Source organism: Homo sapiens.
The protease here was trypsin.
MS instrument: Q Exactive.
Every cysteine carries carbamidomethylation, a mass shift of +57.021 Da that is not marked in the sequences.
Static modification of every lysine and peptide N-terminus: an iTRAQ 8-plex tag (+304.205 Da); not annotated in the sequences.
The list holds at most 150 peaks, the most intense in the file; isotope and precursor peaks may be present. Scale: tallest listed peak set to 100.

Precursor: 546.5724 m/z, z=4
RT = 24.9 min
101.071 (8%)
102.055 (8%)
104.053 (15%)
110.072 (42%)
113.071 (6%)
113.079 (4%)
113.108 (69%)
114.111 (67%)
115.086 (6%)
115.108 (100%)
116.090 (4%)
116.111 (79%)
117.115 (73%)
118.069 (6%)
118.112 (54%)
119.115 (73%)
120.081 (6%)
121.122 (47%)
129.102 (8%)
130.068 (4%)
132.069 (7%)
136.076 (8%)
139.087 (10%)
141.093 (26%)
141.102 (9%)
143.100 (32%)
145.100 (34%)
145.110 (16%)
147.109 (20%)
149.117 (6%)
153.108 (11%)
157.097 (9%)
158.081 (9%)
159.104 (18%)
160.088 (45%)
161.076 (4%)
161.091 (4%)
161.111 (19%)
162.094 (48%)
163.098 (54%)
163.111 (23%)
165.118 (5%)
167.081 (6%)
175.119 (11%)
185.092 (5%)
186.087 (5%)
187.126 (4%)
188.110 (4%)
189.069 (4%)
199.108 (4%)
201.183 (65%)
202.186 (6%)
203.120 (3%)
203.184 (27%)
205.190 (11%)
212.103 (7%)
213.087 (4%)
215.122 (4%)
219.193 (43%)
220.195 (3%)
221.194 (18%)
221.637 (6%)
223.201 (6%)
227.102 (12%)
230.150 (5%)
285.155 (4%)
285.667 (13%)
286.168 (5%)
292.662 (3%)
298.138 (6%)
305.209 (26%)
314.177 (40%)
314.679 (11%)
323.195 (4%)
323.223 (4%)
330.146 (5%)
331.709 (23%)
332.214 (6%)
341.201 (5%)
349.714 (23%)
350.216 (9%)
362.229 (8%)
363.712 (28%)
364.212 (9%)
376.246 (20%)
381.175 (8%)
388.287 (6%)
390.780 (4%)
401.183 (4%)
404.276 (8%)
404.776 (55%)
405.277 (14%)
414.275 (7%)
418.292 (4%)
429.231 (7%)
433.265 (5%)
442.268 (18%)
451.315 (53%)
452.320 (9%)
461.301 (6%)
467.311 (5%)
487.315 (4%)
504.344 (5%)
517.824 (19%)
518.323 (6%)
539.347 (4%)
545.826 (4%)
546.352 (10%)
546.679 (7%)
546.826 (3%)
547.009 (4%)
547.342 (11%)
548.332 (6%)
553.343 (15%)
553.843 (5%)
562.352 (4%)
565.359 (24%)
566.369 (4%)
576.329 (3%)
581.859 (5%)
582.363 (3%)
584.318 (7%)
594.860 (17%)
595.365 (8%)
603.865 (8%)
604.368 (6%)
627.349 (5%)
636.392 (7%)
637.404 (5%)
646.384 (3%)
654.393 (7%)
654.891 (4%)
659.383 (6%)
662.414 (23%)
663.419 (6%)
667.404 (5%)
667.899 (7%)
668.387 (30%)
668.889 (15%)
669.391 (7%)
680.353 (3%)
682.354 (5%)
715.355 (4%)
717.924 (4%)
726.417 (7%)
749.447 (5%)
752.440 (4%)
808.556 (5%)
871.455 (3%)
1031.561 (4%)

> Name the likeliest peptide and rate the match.
1. AKPEATEVSPNK (prob. 0.99)

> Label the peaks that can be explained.
| m/z | ion |
|---|---|
| 451.32 | y1 |
| 565.36 | y2 |
| 662.41 | y3 |
| 331.71 | y3++ |
| 749.45 | y4 |
| 376.25 | b1 |
| 808.56 | b2 |
| 404.78 | b2++ |
| 517.82 | b4++ |
| 553.34 | b5++ |
| 603.87 | b6++ |
| 668.39 | b7++ |
| 717.92 | b8++ |
| 548.33 | y2-NH3 |
| 323.20 | y3-NH3++ |
| 594.86 | b6-H2O++ |
| 659.38 | b7-H2O++ |
| 752.44 | b9-H2O++ |
| 298.14 | internal PEA |
| 102.06 | imm(E) |
| 305.21 | cleaved tag |
| 113.11 | reporter ion |
| 114.11 | reporter ion |
| 115.11 | reporter ion |
| 116.11 | reporter ion |
| 117.12 | reporter ion |
| 118.11 | reporter ion |
| 119.12 | reporter ion |
| 121.12 | reporter ion |
| 332.21 | y3++ isotope |
| 405.28 | b2++ isotope |
| 452.32 | y1 isotope |
| 518.32 | b4++ isotope |
| 553.84 | b5++ isotope |
| 595.37 | b6-H2O++ isotope |
| 604.37 | b6++ isotope |
| 663.42 | y3 isotope |
| 668.89 | b7++ isotope |
| 669.39 | b7++ 2nd isotope |

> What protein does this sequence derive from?
Basal cell adhesion molecule (BCAM, P50895), residues 145 to 156.

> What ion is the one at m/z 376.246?
Ion: b1. m/z: 376.246. Corresponds to the first residue (A), charge 1+.

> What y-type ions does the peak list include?
y1, y2, y3 and y4.